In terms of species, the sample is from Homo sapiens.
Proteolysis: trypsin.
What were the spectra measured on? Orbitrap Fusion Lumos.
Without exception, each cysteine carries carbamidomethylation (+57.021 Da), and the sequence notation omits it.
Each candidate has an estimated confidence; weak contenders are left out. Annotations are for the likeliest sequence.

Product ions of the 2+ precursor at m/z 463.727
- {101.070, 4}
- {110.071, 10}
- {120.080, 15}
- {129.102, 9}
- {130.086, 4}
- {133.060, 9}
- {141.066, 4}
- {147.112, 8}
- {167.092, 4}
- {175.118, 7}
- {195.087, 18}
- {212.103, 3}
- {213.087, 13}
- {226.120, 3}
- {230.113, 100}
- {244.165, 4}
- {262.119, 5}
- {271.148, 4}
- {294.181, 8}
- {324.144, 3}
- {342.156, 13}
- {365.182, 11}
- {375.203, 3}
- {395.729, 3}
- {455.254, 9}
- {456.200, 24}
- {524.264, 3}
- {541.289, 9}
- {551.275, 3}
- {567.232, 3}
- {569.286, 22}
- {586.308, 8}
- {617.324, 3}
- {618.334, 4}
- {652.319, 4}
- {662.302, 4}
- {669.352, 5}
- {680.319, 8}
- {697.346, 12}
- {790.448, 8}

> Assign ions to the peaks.
133.060 -> y1; 230.113 -> y2; 195.087 -> b2; 342.156 -> b3; 456.200 -> b4; 569.286 -> b5; 697.346 -> b6; 212.103 -> y2-H2O; 213.087 -> y2-NH3; 324.144 -> b3-H2O; 551.275 -> b5-H2O; 680.319 -> b6-NH3; 167.092 -> a2; 541.289 -> a5; 226.120 -> QP internal; 262.119 -> FN internal; 375.203 -> FNI internal; 101.070 -> imm. Q; 110.071 -> imm. H; 120.080 -> imm. F

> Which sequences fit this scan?
GHFNIQPN (0.99)

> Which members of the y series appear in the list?
y1 and y2.

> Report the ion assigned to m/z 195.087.
m/z 195.087: b2, the first 2 residues (GH), charge 1+.

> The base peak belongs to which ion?
The peak at m/z 230.113 is assigned to y2, which represents the last 2 residues (PN), charge 1+.

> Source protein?
NADH-cytochrome b5 reductase 1 (CYB5R1, Q9UHQ9), residues 159 to 166.